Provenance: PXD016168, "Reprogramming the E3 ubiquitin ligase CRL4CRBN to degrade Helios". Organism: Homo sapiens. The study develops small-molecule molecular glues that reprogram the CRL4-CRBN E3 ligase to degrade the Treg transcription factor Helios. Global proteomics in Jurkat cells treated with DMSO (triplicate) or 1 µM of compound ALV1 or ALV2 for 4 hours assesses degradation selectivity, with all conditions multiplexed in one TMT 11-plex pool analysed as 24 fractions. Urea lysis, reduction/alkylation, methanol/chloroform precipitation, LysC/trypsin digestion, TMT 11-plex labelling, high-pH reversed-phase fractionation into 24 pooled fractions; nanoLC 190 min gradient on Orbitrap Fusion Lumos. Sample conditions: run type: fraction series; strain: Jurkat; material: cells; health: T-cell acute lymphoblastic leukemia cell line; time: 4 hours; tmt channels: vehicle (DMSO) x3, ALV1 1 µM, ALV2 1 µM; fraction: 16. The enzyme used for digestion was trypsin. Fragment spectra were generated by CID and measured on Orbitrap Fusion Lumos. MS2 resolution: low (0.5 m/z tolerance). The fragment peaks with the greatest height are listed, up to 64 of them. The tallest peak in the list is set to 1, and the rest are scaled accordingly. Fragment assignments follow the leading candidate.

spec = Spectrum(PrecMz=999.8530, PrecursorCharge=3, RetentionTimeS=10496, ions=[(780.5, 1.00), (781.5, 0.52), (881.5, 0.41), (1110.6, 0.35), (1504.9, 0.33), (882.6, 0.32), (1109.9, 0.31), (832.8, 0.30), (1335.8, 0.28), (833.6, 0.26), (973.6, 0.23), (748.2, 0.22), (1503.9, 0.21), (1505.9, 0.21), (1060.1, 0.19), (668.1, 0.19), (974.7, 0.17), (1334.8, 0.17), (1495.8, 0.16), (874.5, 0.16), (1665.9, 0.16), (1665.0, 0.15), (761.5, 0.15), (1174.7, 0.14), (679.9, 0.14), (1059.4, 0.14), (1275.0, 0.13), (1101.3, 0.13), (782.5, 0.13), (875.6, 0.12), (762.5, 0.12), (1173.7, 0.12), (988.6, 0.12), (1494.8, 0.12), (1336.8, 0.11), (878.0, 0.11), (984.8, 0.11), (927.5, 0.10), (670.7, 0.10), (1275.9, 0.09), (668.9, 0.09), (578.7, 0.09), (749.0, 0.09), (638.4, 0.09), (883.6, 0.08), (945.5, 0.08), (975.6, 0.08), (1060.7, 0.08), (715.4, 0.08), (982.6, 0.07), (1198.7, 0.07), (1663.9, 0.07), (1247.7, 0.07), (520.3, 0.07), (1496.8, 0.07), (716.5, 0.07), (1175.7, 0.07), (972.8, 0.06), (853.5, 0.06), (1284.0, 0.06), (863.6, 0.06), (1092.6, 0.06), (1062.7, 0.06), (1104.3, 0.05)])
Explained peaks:
780.5 y5
781.5 y5 13C
881.5 y6
1109.9 b19^2
832.8 b14^2
973.6 b8
748.2 y11^2
1503.9 b13
668.1 y10^2
974.7 b8 13C
1334.8 y10
874.5 b7
761.5 b6
1059.4 b18^2
1173.7 b10
1494.8 y11
1060.7 b9
1663.9 b14
1247.7 y21^2
520.3 y3
853.5 y13-H2O^2
863.6 y6-H2O
1092.6 y8-NH3
1062.7 y17^2
Peptide call: [TMT6plex]-GGC[Carbamidomethyl]ASVIVSLTTQC[Carbamidomethyl]PQDLTPYSGK[TMT6plex] (0.99)
Formula: C123[13C]8H215N31[15N]2O42S2
Mass error: +0.6 ppm
Explained intensity: 49%
Backbone bonds with an ion: 11 of 23
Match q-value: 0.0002
Source protein: Proteasome adapter and scaffold protein ECM29 (ECPAS, Q5VYK3)
Taxon: Homo sapiens
Stretches of unproven order: G1-C3, A4-V6, T11-Q13, P15-L18, P20-Y21, S22-K24